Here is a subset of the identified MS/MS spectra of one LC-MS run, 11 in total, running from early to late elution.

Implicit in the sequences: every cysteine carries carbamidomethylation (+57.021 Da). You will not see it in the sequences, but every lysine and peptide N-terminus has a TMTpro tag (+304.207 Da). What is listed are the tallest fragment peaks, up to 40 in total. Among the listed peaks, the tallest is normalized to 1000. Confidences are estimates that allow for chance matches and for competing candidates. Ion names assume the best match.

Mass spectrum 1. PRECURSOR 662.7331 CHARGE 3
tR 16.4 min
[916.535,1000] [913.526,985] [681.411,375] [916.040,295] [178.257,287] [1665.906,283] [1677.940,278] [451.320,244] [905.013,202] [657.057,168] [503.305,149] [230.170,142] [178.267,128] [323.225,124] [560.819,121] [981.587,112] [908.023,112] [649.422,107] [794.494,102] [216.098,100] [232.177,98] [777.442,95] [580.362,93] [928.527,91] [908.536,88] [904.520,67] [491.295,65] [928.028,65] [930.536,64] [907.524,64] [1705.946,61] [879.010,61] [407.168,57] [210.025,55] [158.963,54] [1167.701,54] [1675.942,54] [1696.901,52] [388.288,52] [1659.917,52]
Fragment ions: 451.320 is y1 +K | 649.422 is y3 +PT | 503.305 is y6(2+) +REA | 560.819 is y7(2+) +D | 981.587 is b3 +KED | 491.295 is b3(2+) | 657.057 is precursor-NH3(3+)
Call: KEDREAPTK - 90%
Precursor mass error: +2.4 ppm
Bonds covered: 4 of 8
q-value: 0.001

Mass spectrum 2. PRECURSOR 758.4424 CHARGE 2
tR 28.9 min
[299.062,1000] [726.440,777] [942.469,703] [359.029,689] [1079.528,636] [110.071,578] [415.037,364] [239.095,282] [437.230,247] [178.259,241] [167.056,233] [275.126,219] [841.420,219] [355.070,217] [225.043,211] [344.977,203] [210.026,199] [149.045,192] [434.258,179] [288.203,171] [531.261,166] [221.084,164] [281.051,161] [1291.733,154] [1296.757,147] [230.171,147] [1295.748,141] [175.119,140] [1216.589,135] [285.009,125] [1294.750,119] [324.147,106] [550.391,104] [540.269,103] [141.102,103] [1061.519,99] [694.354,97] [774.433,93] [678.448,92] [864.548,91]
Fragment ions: 550.391 is y2 +KV | 678.448 is y3 +Q | 864.548 is y5 +SV | 434.258 is b1 +E | 774.433 is b5-CH4SO | 726.440 is precursor-CH4SO(2+)
Call: EAM(+15.99)SVQKV - 90%
Precursor mass error: +5.2 ppm
Bonds covered: 4 of 7
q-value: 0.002

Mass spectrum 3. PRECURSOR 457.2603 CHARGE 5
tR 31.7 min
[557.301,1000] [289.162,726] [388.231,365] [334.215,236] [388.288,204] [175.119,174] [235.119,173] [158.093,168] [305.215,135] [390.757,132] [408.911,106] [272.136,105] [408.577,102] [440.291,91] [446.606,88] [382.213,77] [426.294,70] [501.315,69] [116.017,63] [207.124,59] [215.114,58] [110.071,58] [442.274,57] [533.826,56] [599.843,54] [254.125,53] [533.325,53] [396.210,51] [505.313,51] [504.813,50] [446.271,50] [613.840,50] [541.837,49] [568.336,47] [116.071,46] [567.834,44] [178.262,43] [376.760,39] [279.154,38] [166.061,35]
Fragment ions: 175.119 is y1 +R | 289.162 is y3 +GG | 388.231 is y4 +V | 501.315 is y5 +L | 442.274 is b1 +H | 557.301 is b2 +D | 279.154 is b2(2+) | 396.210 is b4(2+) +PH | 408.577 is b5(3+) +K | 446.271 is b6(3+) +L | 158.093 is y1-NH3 | 215.114 is y2-NH3 | 272.136 is y3-NH3 | 207.124 is int PH-CO | 235.119 is int PH | 110.071 is imm H | 305.215 is intact tag | 408.911 is b5(3+) iso1
Call: HDPHKLVEGCLVGGR - 99%
Precursor mass error: +1.8 ppm
Bonds covered: 9 of 14
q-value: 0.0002

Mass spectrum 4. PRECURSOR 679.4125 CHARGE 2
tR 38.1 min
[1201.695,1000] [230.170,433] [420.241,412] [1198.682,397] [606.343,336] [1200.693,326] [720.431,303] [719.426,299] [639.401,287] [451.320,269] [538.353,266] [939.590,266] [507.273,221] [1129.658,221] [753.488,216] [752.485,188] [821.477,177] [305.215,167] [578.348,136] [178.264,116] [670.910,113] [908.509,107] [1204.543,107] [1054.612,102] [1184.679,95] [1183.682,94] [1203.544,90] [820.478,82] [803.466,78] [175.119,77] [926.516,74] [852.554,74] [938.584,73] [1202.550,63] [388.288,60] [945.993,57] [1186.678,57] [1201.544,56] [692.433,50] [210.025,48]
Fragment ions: 451.320 is y1 +K | 538.353 is y2 +S | 639.401 is y3 +T | 752.485 is y4 +L | 938.584 is y6 +SV | 420.241 is b1 +D | 507.273 is b2 +S | 606.343 is b3 +V | 719.426 is b4 +L | 820.478 is b5 +T | 578.348 is a3 | 305.215 is intact tag
Call: DSVLTSK - 99%
Precursor mass error: -0.4 ppm
Bonds covered: 6 of 6
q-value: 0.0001

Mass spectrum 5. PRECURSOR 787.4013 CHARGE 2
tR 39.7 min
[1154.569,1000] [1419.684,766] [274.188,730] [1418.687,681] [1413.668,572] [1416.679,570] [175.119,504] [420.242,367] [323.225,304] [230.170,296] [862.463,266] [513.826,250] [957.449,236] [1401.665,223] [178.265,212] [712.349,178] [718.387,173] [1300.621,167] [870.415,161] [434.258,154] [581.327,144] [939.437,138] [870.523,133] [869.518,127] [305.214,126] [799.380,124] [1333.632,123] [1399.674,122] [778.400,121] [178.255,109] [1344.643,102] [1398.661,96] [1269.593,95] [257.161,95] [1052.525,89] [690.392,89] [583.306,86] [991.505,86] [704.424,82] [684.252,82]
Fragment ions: 175.119 is y1 +R | 274.188 is y2 +V | 862.463 is y8 | 991.505 is y9 +E | 1154.569 is y10 +Y | 420.242 is b1 +D | 583.306 is b2 +Y | 712.349 is b3 +E | 799.380 is b4 +S | 870.415 is b5 +A | 957.449 is b6 +S | 1300.621 is b9 +LTE | 257.161 is y2-NH3 | 939.437 is b6-H2O | 1052.525 is b7-H2O | 778.400 is precursor-H2O(2+) | 305.214 is intact tag
Call: DYESASLTEVR - 90%
Precursor mass error: -4.8 ppm
Bonds covered: 8 of 10
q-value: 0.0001

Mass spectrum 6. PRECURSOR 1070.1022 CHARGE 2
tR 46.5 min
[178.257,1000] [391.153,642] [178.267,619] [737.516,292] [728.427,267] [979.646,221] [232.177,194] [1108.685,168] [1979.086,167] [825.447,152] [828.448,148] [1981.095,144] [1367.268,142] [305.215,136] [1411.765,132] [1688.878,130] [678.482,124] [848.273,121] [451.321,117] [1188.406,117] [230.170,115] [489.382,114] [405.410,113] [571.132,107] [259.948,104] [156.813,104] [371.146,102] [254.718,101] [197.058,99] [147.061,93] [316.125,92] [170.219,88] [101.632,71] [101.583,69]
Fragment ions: 451.321 is y1 +K | 728.427 is y3 +NY | 737.516 is b1 +K | 979.646 is b3 +LE | 1108.685 is b4 +E | 1411.765 is b7 +GMD | 1688.878 is b9 +NY | 825.447 is y4-H2O | 305.215 is intact tag
Call: KLEEGMDNYK - 99%
Precursor mass error: +1.6 ppm
Bonds covered: 5 of 9
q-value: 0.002

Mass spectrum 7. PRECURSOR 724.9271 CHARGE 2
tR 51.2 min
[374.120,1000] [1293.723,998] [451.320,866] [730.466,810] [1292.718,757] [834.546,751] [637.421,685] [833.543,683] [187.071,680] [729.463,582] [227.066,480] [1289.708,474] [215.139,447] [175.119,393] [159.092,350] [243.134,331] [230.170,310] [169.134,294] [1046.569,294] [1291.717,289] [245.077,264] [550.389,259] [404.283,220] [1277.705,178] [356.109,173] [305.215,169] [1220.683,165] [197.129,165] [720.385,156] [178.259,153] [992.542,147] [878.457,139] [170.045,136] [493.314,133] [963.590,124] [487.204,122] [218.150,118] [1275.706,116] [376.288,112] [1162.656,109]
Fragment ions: 175.119 is y1 +R | 729.463 is y7 | 404.283 is b1 +V | 720.385 is b4 +NSD | 878.457 is b6 +GT | 376.288 is a1 | 305.215 is intact tag
Call: VNSDGTLVALR - 90%
Precursor mass error: +5.3 ppm
Bonds covered: 4 of 10
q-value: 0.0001

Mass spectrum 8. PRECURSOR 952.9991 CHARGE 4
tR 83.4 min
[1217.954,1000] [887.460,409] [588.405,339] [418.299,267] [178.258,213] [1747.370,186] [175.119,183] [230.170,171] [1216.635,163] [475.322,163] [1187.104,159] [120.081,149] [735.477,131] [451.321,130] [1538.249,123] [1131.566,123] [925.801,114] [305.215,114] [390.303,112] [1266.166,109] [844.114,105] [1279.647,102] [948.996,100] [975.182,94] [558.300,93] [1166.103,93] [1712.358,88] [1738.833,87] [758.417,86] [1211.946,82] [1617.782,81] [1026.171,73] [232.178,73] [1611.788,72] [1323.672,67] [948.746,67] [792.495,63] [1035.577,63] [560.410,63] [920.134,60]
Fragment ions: 175.119 is y1 +R | 558.300 is y5 | 758.417 is y7 +LS | 887.460 is y8 +E | 844.114 is y20(3+) | 418.299 is b1 +I | 475.322 is b2 +G | 588.405 is b3 +I | 735.477 is b4 +F | 792.495 is b5 +G | 1035.577 is b7 +QD | 1279.647 is b9 +ED | 390.303 is a1 | 560.410 is a3 | 948.746 is precursor-NH3(4+) | 120.081 is imm F | 305.215 is intact tag | 948.996 is precursor-NH3(4+) iso1
Call: IGIFGQDEDVTSKAFTGREFDELSPSAQR - 90%
Precursor mass error: +2.8 ppm
Bonds covered: 11 of 28
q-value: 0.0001

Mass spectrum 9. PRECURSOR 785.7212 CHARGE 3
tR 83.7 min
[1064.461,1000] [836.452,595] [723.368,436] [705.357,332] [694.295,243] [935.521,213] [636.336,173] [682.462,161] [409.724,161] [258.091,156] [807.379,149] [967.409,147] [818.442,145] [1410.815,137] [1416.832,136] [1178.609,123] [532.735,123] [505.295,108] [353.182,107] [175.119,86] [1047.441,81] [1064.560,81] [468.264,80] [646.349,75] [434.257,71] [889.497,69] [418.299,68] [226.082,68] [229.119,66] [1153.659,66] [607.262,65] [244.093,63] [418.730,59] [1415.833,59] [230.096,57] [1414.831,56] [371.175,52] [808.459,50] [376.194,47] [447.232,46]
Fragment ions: 175.119 is y1 +R | 376.194 is y3 +SN | 447.232 is y4 +A | 607.262 is y5 +C | 694.295 is y6 +S | 807.379 is y7 +I | 967.409 is y8 +C | 1064.461 is y9 +P | 532.735 is y9(2+) | 434.257 is b1 +E | 505.295 is b2 +A | 636.336 is b3 +M | 723.368 is b4 +S | 836.452 is b5 +L | 935.521 is b6 +V | 1064.560 is b7 +E | 1178.609 is b8 +N | 1047.441 is y9-NH3 | 705.357 is b4-H2O | 818.442 is b5-H2O | 808.459 is a5 | 226.082 is int EN-H2O | 229.119 is int VE | 230.096 is int PC-CO | 244.093 is int EN | 258.091 is int PC | 371.175 is int LPC
Call: EAMSLVENLPCISCASNR - 99%
Precursor mass error: +2.7 ppm
Bonds covered: 16 of 17
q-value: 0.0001

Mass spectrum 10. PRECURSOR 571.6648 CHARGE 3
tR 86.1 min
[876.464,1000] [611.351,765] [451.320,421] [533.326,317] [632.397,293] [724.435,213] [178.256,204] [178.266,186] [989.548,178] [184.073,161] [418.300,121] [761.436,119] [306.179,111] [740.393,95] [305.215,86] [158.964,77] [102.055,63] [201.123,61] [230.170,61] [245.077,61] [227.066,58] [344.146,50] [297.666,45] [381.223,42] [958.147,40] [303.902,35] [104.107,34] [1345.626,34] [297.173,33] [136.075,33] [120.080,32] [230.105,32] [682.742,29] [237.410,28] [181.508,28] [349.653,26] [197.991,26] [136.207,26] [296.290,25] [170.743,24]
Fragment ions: 451.320 is y1 +K | 611.351 is y2 +C | 306.179 is y2(2+) | 724.435 is y3 +L | 418.300 is b1 +I | 533.326 is b2 +D | 632.397 is b3 +V | 761.436 is b4 +E | 876.464 is b5 +D | 989.548 is b6 +I | 297.666 is y2-NH3(2+) | 227.066 is int ED-H2O | 245.077 is int ED | 344.146 is int DVE | 102.055 is imm E | 305.215 is intact tag
Call: IDVEDILCK - 99%
Precursor mass error: +2.9 ppm
Bonds covered: 8 of 8
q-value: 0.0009

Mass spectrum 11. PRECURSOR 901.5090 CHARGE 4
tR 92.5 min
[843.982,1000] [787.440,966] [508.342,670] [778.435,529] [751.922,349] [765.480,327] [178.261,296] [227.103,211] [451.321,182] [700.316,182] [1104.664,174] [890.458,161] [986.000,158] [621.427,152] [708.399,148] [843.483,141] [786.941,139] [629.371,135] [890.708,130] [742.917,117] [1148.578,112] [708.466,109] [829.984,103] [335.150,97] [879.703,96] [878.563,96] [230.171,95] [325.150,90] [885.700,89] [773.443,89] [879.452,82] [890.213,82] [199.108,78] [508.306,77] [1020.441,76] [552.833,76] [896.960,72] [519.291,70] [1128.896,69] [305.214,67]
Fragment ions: 451.321 is y1 +K | 508.342 is y2 +G | 621.427 is y3 +L | 765.480 is y5 +GS | 878.563 is y6 +L | 1104.664 is y8 +PE | 552.833 is y8(2+) | 508.306 is b3(2+) +KYD | 629.371 is b5(2+) +LE | 708.399 is b7(2+) +SA | 751.922 is b8(2+) +S | 787.440 is b9(2+) +A | 843.982 is b10(2+) +I | 742.917 is b8-H2O(2+) | 778.435 is b9-H2O(2+) | 199.108 is int PE-CO | 227.103 is int PE | 305.214 is intact tag
Call: KYDLESASAILPSSALEDPELGSLGK - 99%
Precursor mass error: +4.3 ppm
Bonds covered: 12 of 25
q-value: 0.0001

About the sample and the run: This sample is of Mus musculus origin. Conditions of this sample: material: heart. The sample was digested using trypsin. MS instrument: Orbitrap Fusion Lumos | fragmentation: HCD.